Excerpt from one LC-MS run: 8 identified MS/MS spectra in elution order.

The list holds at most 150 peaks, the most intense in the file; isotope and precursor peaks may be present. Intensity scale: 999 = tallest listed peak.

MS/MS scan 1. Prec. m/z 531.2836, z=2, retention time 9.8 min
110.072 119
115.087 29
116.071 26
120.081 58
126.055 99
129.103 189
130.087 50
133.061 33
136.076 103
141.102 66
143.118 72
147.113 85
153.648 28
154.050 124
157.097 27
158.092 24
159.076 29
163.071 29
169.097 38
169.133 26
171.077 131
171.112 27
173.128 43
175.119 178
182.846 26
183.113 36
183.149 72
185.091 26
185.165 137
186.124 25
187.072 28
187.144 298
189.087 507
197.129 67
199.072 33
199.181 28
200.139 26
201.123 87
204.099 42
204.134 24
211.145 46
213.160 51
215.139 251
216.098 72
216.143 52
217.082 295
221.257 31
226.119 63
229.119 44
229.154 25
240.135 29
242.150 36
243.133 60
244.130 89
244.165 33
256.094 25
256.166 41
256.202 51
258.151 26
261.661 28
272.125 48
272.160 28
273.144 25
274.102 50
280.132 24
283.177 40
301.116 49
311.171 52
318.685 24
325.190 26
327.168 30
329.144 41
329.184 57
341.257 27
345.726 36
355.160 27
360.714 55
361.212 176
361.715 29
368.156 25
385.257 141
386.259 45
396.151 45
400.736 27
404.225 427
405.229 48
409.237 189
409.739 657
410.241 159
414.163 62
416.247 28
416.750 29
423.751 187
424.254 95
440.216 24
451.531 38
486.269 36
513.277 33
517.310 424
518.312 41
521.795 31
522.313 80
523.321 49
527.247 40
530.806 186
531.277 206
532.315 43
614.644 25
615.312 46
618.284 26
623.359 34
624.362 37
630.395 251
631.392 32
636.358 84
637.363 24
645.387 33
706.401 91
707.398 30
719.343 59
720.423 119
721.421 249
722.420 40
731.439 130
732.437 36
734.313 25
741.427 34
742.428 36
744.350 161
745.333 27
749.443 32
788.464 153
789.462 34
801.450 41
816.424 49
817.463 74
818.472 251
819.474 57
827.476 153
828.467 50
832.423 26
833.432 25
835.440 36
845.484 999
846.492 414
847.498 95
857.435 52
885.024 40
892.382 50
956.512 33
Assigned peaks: 845.484 y9, 189.087 a2, 404.225 y4, 517.310 y5, 846.492 y9 isotope, 217.082 b2, 630.395 y6, 175.119 y1, 788.464 y8, 827.476 y9-H2O, 731.439 y7, 847.498 y9 2nd isotope, 216.098 int GGT, 414.163 b5-H2O, 329.184 int GGTL, 274.102 b3, 828.467 y9-NH3, 405.229 y4 isotope, 518.312 y5 isotope, 527.247 b6-H2O, 732.437 y7 isotope, 789.462 y8 isotope, 956.512 y10-H2O, 199.072 b2-H2O, 272.160 int GTL, 256.094 b3-H2O, 158.092 y1-NH3
Shortlist:
- SEGGTLIGTAR (prob. 0.99)
Theoretical neutral mass: 1060.5513 Da
Protein: ATP-dependent 6-phosphofructokinase subunit alpha (PFK1, P16861)
Cleavage: one end was not made by the enzyme

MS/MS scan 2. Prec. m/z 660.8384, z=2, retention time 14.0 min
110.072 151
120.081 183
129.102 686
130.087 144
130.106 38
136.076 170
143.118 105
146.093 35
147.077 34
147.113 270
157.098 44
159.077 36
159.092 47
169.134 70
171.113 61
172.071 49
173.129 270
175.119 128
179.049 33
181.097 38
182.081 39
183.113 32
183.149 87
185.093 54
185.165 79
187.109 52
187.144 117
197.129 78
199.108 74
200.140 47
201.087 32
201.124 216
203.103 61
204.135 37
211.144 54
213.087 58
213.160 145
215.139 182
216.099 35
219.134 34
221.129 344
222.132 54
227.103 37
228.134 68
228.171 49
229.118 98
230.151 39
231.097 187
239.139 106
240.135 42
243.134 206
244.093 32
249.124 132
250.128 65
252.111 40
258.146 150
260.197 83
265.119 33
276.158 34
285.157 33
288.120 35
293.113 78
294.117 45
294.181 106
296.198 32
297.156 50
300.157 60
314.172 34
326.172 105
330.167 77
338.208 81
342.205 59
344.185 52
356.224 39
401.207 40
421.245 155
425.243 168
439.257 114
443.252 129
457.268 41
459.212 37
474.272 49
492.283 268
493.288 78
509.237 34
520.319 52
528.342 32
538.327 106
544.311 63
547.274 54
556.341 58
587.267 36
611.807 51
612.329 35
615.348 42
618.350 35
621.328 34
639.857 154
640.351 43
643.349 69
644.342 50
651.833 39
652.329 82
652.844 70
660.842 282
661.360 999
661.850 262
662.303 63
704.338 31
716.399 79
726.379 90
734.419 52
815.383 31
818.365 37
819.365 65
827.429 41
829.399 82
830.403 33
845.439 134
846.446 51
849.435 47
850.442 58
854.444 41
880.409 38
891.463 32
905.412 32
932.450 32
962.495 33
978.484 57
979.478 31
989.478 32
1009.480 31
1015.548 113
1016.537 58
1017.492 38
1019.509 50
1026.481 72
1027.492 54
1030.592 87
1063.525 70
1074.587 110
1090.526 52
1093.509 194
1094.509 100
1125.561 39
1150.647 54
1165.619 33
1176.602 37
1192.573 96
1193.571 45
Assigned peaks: 129.102 y1-H2O, 660.842 prec++, 147.113 y1, 492.283 y4, 1093.509 y9, 120.081 immonium F, 130.087 y1-NH3, 294.181 y2, 326.172 b3-NH3, 1094.509 y9 isotope, 1192.573 y10, 829.399 b7, 652.329 prec-NH3++, 716.399 y6-H2O, 493.288 y4 isotope, 978.484 y8, 211.144 b2-NH3, 734.419 y6, 228.171 b2, 474.272 y4-H2O, 849.435 y7, 1193.571 y10 isotope, 651.833 prec-H2O++, 130.106 y1-H2O isotope, 587.267 b5, 621.328 y5, 830.403 b7 isotope, 1009.480 b9-H2O
Shortlist:
- KVDEDLEPTFK (prob. 0.99)
Theoretical neutral mass: 1319.6609 Da
Protein: Serine/threonine-protein phosphatase PP1-1 (SIT4, P20604)
Cleavage: one end was not made by the enzyme

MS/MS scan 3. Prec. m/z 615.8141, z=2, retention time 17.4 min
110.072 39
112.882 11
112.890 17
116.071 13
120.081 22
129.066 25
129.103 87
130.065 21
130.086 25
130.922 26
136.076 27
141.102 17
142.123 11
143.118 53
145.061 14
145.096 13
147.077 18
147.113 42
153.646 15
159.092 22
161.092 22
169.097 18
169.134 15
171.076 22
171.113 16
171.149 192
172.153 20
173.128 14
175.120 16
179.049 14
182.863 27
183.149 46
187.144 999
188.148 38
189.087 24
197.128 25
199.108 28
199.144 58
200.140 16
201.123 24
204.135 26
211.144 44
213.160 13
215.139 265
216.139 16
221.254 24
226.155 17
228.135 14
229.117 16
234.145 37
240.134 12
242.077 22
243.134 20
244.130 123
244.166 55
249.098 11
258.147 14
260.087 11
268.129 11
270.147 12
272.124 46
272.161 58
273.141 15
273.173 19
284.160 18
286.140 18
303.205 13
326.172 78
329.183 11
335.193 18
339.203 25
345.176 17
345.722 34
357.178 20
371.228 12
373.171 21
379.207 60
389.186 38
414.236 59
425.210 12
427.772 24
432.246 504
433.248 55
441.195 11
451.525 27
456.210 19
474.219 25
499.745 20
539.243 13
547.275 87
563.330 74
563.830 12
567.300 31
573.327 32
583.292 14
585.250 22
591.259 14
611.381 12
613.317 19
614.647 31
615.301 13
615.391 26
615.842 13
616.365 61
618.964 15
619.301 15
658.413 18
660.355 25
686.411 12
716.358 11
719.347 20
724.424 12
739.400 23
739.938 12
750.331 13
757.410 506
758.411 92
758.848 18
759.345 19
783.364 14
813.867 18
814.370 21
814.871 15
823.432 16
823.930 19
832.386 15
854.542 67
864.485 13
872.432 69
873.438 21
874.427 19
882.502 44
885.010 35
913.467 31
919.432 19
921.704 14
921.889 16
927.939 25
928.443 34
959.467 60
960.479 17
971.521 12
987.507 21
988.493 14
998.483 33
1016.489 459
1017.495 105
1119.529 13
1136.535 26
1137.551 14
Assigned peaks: 187.144 a2, 757.410 y7, 432.246 y4, 1016.489 y10, 215.139 b2, 1017.495 y10 isotope, 758.411 y7 isotope, 129.103 y1-H2O, 547.275 y5, 326.172 int DPL, 872.432 y8, 959.467 y9, 379.207 y7++, 414.236 y4-H2O, 272.161 b3, 244.166 a3, 433.248 y4 isotope, 143.118 int LG-CO, 183.149 int PL-CO, 211.144 int PL, 147.113 y1, 188.148 a2 isotope, 234.145 y2, 998.483 y10-H2O, 199.108 int PT, 130.086 y1-NH3, 474.219 b5, 660.355 y6, 197.128 b2-H2O, 201.123 int LD-CO, 189.087 int TS, 739.400 y7-H2O, 171.076 int TS-H2O, 161.092 int TS-CO, 242.077 int GSD-H2O, 873.438 y8 isotope, 373.171 int LGSD, 499.745 y10-H2O++, 456.210 b5-H2O, 286.140 int PTS, 335.193 y3, 229.117 int LD, 171.113 int LG, 145.061 int GS, 258.147 int LGS, 240.134 int LGS-H2O, 441.195 int DPLD, 268.129 int PTS-H2O, 260.087 int GSD
Shortlist:
- TLGSDPLDPTSK (prob. 0.99)
Theoretical neutral mass: 1229.6139 Da
Protein: Elongation factor 2 (EFT1, P32324)
Cleavage: one end was not made by the enzyme

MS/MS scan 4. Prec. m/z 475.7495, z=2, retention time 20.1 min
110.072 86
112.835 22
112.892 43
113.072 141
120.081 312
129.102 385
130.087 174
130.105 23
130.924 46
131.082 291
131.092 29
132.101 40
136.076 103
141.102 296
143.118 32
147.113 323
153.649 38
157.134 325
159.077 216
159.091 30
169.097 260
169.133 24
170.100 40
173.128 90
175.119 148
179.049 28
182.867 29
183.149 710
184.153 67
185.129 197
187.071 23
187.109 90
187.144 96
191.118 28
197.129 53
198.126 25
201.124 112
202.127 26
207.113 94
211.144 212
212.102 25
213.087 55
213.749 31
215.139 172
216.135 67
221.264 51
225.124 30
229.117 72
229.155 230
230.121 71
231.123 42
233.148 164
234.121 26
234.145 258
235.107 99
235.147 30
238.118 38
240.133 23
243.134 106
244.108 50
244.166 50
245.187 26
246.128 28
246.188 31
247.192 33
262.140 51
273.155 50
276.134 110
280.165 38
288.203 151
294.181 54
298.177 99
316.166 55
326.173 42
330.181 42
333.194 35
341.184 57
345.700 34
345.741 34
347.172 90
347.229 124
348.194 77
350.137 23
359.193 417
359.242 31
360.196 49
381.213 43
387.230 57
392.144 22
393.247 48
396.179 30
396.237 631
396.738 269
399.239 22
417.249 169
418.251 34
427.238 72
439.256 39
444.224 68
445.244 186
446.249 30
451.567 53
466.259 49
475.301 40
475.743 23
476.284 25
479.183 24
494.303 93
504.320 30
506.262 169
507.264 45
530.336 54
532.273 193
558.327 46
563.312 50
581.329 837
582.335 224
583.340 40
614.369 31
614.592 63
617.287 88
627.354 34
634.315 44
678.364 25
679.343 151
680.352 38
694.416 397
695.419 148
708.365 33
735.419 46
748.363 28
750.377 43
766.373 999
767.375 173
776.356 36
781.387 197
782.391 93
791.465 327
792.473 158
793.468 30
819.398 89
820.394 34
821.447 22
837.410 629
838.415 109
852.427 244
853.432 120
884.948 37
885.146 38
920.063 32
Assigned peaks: 766.373 y6, 837.410 y7, 157.134 a2, 120.081 immonium F, 185.129 b2, 532.273 y4, 767.375 y6 isotope, 417.249 y3, 288.203 y2, 679.343 y5, 175.119 y1, 838.415 y7 isotope, 819.398 y7-H2O, 244.166 a3, 680.352 y5 isotope, 418.251 y3 isotope, 748.363 y6-H2O, 350.137 int SFD, 399.239 y3-H2O, 392.144 int FDE
Shortlist:
- IASFDELR (prob. 0.99)
Theoretical neutral mass: 949.4869 Da
Protein: Alanine--tRNA ligase, mitochondrial (ALA1, P40825)
Cleavage: one end was not made by the enzyme

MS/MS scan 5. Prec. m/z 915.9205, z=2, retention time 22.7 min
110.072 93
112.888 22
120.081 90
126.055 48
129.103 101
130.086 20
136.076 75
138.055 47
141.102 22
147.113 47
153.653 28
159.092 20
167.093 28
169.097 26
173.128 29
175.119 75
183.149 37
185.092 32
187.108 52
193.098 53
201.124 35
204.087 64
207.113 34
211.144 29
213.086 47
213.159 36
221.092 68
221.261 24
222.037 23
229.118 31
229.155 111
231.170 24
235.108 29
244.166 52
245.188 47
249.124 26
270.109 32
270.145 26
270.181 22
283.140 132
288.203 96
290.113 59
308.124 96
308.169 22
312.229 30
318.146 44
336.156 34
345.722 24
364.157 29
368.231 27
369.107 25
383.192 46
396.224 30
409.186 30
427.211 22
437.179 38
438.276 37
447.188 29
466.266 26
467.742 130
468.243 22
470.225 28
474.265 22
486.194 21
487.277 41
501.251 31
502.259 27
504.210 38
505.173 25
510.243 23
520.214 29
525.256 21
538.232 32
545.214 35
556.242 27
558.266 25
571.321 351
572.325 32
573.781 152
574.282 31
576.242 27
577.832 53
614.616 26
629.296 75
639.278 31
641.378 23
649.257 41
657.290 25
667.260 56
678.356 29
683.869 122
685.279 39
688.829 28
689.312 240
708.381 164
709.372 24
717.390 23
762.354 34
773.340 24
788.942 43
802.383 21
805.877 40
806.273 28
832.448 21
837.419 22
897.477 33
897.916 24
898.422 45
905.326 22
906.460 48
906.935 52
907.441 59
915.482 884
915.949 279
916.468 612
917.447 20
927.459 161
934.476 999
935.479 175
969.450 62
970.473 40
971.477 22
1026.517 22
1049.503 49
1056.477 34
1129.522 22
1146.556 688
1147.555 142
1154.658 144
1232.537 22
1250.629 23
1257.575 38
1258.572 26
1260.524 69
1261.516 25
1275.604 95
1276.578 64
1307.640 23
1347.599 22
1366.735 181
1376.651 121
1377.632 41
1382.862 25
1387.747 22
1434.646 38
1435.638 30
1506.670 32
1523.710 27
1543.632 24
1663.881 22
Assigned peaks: 934.476 y8, 1146.556 y10, 571.321 y5, 935.479 y8 isotope, 708.381 y6, 573.781 y10++, 1147.555 y10 isotope, 467.742 y8++, 1376.651 y12, 288.203 y2, 308.124 b3, 1275.604 y11, 110.072 immonium H, 120.081 immonium F, 629.296 y11-H2O++, 175.119 y1, 136.076 immonium Y, 1260.524 b11, 221.092 b2, 290.113 b3-H2O, 193.098 a2, 1049.503 y9, 213.086 int PD, 318.146 int SFT-H2O, 805.877 y14++, 685.279 b6, 437.179 b4-H2O, 1257.575 y11-H2O, 207.113 int SF-CO, 336.156 int SFT, 762.354 y13++, 572.325 y5 isotope, 185.092 int PD-CO, 538.232 b5-H2O, 1506.670 y13-NH3, 574.282 y10++ isotope, 235.108 int SF, 688.829 y12++, 1523.710 y13, 576.242 int PDPEH, 556.242 b5, 1258.572 y11-H2O isotope, 249.124 int FT, 657.290 a6, 1543.632 b14, 474.265 y4, 1129.522 y10-NH3, 468.243 y8++ isotope, 837.419 y7, 525.256 y9++
Shortlist:
- GYSFTEPDPEHPGELR (prob. 0.99)
Theoretical neutral mass: 1829.8220 Da
Protein: Family of serine hydrolases 1 (FSH1, P38777)
Cleavage: one end was not made by the enzyme

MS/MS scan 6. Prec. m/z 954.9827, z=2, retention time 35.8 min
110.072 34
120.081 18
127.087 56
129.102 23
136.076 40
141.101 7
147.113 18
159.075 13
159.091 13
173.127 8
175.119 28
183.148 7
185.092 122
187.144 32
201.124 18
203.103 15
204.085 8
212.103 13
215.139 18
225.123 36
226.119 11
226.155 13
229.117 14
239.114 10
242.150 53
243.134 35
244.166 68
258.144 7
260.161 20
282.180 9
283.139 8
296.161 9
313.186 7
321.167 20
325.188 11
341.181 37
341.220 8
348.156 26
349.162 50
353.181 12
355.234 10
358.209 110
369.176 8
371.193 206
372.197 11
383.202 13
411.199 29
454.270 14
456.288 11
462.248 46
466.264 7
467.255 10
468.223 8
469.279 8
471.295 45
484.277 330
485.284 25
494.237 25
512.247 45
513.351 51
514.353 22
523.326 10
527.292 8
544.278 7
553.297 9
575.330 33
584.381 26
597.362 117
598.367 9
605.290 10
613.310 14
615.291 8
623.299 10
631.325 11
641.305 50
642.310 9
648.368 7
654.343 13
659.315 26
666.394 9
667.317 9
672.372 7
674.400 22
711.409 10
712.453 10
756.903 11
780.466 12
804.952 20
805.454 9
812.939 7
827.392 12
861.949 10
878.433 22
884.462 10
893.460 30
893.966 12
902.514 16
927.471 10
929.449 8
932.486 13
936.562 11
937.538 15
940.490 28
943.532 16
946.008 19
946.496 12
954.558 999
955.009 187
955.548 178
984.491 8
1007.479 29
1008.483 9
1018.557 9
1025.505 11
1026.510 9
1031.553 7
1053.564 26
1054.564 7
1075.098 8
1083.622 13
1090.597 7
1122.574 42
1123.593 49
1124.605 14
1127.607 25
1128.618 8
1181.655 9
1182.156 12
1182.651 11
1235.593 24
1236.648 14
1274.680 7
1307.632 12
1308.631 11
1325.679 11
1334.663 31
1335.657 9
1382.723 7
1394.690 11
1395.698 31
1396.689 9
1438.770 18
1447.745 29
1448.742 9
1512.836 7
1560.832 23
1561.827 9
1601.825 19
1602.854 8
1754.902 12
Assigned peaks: 349.162 b3, 462.248 b4, 136.076 immonium Y, 110.072 immonium H, 575.330 b5, 1334.663 y11, 1007.479 y8, 1447.745 y12, 175.119 y1, 659.315 y11-NH3++, 1235.593 y10, 1560.832 y13, 878.433 y7, 674.400 b6, 321.167 a3, 1601.825 b14-H2O, 902.514 b8, 212.103 b2, 1325.679 b12-H2O, 1448.742 y12 isotope, 1561.827 y13 isotope, 1335.657 y11 isotope, 1008.483 y8 isotope, 1031.553 b9
Shortlist:
- NPHLLVLDEPTNYLDR (prob. 0.85)
- something unlisted (prob. 0.15)
Theoretical neutral mass: 1907.9741 Da
Protein: [NU+] prion formation protein 1 (NEW1, Q08972)
Cleavage: one end was not made by the enzyme

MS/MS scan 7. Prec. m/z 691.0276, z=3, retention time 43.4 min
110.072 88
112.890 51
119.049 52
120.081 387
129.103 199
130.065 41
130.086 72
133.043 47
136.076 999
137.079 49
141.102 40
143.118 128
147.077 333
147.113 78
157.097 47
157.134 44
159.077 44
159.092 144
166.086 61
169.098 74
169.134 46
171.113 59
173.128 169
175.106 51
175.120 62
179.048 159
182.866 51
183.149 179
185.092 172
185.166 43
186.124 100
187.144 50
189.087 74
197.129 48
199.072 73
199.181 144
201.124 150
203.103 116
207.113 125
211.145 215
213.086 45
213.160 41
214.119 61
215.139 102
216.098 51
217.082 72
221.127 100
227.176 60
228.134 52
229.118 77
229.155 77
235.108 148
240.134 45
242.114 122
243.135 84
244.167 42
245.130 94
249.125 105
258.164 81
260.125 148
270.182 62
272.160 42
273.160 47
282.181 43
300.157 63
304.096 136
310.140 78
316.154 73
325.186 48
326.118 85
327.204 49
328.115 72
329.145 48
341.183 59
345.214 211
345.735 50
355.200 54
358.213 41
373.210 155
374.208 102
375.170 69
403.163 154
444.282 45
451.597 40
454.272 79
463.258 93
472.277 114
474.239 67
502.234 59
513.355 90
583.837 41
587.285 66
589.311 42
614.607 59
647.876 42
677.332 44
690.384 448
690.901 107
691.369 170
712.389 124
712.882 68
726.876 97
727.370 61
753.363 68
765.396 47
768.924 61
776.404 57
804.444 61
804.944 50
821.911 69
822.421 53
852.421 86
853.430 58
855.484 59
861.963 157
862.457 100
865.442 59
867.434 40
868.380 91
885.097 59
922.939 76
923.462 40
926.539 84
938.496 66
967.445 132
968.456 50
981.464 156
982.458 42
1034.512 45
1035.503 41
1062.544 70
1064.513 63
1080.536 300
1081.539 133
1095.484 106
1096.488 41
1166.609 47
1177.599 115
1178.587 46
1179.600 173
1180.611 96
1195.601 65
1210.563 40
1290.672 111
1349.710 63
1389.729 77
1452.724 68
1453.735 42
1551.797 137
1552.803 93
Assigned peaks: 136.076 immonium Y, 147.077 y2, 345.214 a4, 185.092 b2-H2O, 373.210 b4, 260.125 b3, 1551.797 b16, 242.114 b3-H2O, 203.103 b2, 472.277 b5, 374.208 int PIY, 726.876 b15++, 1552.803 b16 isotope, 110.072 immonium H, 454.272 b5-H2O, 310.140 y3, 1452.724 b15, 270.182 int GIV, 855.484 y8, 776.404 b16++, 355.200 b4-H2O, 175.106 a2, 137.079 immonium Y isotope, 329.145 int GDGV, 444.282 a5, 677.332 b14++, 1453.735 b15 isotope, 272.160 int TGI
Shortlist:
- TTGIVLDSGDGVTHVVPIYAG (prob. 0.90)
Theoretical neutral mass: 2070.0633 Da
Protein: Actin (ACT1, P60010)
Cleavage: one end was not made by the enzyme

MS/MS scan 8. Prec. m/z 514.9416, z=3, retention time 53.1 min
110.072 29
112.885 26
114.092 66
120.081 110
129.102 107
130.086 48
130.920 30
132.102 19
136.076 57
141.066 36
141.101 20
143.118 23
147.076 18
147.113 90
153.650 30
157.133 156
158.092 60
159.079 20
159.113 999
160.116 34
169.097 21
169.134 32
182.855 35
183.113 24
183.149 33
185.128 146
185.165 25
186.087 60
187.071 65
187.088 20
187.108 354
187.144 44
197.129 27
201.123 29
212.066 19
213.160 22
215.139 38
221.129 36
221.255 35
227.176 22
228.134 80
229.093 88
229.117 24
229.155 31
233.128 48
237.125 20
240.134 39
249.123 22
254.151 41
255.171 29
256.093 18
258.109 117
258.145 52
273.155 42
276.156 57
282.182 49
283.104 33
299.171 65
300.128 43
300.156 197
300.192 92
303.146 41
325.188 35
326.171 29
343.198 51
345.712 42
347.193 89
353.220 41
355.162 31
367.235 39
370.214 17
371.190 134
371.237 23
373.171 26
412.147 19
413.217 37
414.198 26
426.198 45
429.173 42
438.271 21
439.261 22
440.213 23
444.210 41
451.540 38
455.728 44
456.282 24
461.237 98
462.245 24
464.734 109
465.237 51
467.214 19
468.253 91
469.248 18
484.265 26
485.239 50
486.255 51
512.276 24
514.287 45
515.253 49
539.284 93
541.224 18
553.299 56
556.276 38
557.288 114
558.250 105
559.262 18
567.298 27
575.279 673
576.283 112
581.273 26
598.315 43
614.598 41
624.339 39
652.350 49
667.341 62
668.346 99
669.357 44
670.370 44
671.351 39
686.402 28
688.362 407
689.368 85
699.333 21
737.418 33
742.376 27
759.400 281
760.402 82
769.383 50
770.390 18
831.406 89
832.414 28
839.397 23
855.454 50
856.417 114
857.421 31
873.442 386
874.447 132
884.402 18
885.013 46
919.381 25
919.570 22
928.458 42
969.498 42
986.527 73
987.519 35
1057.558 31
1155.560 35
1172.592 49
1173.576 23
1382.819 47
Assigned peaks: 159.113 a2, 575.279 y5, 688.362 y6, 873.442 y8, 187.108 b2, 759.400 y7, 300.156 int LAD, 157.133 int LA-CO, 185.128 int LA, 371.190 int LADA, 874.447 y8 isotope, 258.109 int ADA, 557.288 b6, 856.417 y8-NH3, 576.283 y5 isotope, 129.102 y1-H2O, 558.250 y5-NH3, 461.237 y4, 539.284 b6-H2O, 300.192 b3, 147.113 y1, 347.193 y3, 229.093 int NN, 689.368 y6 isotope, 760.402 y7 isotope, 228.134 int LN, 986.527 y9, 299.171 int ALN, 187.071 int AD, 186.087 int NA, 158.092 int NA-CO, 276.156 y2, 258.145 y2-H2O, 486.255 b5, 855.454 b9, 1172.592 y11, 282.182 b3-H2O, 130.086 y1-NH3, 300.128 int NNA, 429.173 int NNAE, 969.498 y9-NH3, 444.210 y4-NH3, 353.220 b4-H2O, 413.217 int NAIN, 1155.560 y11-NH3, 160.116 a2 isotope, 1057.558 y10, 857.421 y8-NH3 isotope, 742.376 y7-NH3, 414.198 int DALN, 185.165 int VL-CO, 462.245 y4 isotope, 213.160 int VL, 169.097 b2-H2O, 187.088 int NA isotope
Shortlist:
- SVLADALNAINNAEK (prob. 0.99)
Theoretical neutral mass: 1541.8049 Da
Cleavage: one end was not made by the enzyme

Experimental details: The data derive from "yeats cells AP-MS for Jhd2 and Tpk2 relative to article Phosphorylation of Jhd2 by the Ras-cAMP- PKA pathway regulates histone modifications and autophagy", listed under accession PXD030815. The specimen is from Saccharomyces cerevisiae. Conditions of this sample: material: affinity-purified protein complexes from cell lysate; medium: YPD rich medium; time: grown to OD600 1.0; extract: anti-FLAG or IgG bead affinity purification, on-bead trypsin digest. The peptides come from proteins digested with trypsin. The measurements used Q Exactive HF as the mass spectrometer and HCD for fragmentation.